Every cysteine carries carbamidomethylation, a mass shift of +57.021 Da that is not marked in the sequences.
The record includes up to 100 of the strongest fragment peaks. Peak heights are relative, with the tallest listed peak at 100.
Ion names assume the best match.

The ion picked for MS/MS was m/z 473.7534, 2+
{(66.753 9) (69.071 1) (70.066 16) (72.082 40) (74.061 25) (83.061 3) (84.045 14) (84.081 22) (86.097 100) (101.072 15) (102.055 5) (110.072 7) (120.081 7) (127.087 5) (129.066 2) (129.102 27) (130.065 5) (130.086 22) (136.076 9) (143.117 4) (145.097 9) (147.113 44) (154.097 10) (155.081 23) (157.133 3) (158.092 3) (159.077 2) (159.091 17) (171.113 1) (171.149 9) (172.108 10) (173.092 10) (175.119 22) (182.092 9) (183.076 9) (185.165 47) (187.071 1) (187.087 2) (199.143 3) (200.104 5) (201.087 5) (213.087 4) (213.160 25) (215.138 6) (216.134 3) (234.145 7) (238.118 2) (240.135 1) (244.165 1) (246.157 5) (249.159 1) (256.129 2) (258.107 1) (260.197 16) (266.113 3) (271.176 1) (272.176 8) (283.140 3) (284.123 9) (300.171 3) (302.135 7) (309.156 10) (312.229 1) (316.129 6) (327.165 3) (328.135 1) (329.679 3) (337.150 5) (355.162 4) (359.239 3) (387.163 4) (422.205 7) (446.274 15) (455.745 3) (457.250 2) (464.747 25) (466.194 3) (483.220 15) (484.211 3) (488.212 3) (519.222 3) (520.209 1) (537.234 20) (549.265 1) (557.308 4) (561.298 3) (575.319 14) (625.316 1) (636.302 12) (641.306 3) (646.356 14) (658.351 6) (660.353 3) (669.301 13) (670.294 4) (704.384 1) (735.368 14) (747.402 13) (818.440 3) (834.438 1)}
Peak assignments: y1+ 147.113, y2+ 260.197, y3+ 446.274, y4+ 575.319, y5+ 646.356, y6+ 747.402, y7+ 818.440, b2+ 200.104, y1-H2O+ 129.102, y1-NH3+ 130.086, y4-H2O+ 557.308, b2-H2O+ 182.092, b2-NH3+ 183.076, b3-H2O+ 283.140, b3-NH3+ 284.123, b4-NH3+ 355.162, b5-H2O+ 483.220, b6-H2O+ 669.301, a1+ 101.072, a2+ 172.108, p-H2O++ 464.747, internal AT-CO 145.097, internal AT-H2O 155.081, internal AT 173.092, internal AE 201.087, internal WI-CO 272.176, internal WI 300.171, internal TAE 302.135, internal EW 316.129, internal TAEW 488.212, Imm-T 74.061, Imm-E-H2O 84.045, Imm-K-NH3 84.081, Imm-L/I 86.097, Imm-E 102.055, Imm-W 159.091
Assignment: QATAEWIK [firm, 99%]
Modified residues: none | Chemical formula: C43H67N11O13 | Monoisotopic mass: 945.4920 Da | Share of listed intensity explained: 58% | Bonds covered: 7 of 7 | Protein's organism: Myxococcus xanthus | Measured neutral mass: 945.492 Da

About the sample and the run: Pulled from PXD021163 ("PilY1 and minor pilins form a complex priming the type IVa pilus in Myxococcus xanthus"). Taxon: Myxococcus xanthus DK 1622. The enzyme used for digestion was trypsin. Tandem mass spectra were obtained on Q Exactive.